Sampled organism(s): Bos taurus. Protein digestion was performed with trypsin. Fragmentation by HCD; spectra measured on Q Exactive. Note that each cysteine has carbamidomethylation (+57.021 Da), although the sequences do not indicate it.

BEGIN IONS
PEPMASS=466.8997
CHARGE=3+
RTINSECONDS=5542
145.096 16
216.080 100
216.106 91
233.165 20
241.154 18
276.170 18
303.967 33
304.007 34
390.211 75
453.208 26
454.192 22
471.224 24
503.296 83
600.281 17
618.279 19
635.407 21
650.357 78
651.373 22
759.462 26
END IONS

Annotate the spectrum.
- y3, 390.211
- y4, 503.296
- y5, 650.357
- b4, 471.224
- b5, 618.279
- b4-H2O, 453.208
- b4-NH3, 454.192
- b5-H2O, 600.281

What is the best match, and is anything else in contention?
1. QQDVFMFLTNR [almost certain, 99%]

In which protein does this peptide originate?
Procollagen-lysine,2-oxoglutarate 5-dioxygenase 1 (PLOD1, O77588), residues 488 to 498.